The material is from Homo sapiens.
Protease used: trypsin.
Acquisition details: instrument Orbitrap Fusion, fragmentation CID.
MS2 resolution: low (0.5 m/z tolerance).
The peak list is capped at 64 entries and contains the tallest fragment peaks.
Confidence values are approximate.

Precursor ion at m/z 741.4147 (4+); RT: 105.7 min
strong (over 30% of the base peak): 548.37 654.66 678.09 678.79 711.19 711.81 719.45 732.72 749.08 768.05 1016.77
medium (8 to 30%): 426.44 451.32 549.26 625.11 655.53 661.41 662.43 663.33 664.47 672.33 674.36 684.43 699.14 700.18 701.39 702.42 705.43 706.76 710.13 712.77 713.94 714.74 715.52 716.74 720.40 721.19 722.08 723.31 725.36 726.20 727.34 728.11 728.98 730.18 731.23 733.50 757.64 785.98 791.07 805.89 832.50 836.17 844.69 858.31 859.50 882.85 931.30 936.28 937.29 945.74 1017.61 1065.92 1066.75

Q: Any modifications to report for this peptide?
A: Yes - a TMTpro tag on the N-terminus, a TMTpro tag on K1 and a TMTpro tag on K20.

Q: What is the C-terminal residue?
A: Lysine [K].

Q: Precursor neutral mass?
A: 2961.630 Da = 4 × (m/z − 1.00728).

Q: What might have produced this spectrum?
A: (tmtpro)-K(tmtpro)NPPTYSSSTSMAAVIGNPK(tmtpro) (99%)

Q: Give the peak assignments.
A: 451.32 [y1] | 548.37 [y2] | 662.43 [y3] | 719.45 [y4] | 832.50 [y5] | 426.44 [b2^2+] | 699.14 [b7^2+] | 785.98 [b9^2+] | 945.74 [b12^2+] | 1016.77 [b14^2+] | 701.39 [y4-H2O] | 549.26 [y2 isotope] | 663.33 [y3 isotope]

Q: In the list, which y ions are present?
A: y1, y2, y3, y4 and y5.

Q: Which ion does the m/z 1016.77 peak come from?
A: m/z: 1016.77 | Ion: b14^2+ | Description: the first 14 residues (KNPPTYSSSTSMAA), charge 2+

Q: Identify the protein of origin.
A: Tetratricopeptide repeat protein 28 (TTC28, Q96AY4), residues 1471 to 1490.